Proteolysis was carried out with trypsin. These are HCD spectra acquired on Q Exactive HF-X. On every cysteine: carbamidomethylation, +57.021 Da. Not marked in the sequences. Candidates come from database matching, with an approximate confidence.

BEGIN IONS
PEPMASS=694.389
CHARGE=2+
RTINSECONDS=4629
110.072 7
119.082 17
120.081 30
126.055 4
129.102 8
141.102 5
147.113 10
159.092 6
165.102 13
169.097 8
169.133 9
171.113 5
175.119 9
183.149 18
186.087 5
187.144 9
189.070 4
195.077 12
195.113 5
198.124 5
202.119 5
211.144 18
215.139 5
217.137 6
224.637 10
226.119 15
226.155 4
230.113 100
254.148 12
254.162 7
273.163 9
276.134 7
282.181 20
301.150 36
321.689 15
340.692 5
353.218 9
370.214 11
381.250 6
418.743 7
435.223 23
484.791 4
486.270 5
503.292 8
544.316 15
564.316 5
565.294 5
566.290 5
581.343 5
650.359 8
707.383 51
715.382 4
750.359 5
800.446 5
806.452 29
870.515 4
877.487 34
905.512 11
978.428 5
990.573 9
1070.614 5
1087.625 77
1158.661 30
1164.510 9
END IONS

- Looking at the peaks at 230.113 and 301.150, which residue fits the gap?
  The gap is 71.037, which matches alanine (A), residue mass 71.037.

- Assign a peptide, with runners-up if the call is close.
  TQAPLAVGFGVATR
P(correct): 0.99

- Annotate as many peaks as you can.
  Imm-F 120.081 | int AP-CO 141.102 | int AP 169.097 | int AV 171.113 | y1 175.119 | int PL-CO 183.149 | a2 202.119 | int PL 211.144 | b2 230.113 | int APL 282.181 | b3 301.150 | int APLA 353.218 | int PLAV 381.250 | y5-NH3 486.270 | y5 503.292 | y11++ 544.316 | b6-H2O 564.316 | b6-NH3 565.294 | y6 650.359 | y7 707.383 | y8 806.452 | y9 877.487 | y10 990.573 | y11 1087.625 | y12 1158.661

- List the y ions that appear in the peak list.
  y1, y5, y6, y7, y8, y9, y10, y11 and y12.

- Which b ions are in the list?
  b2 and b3.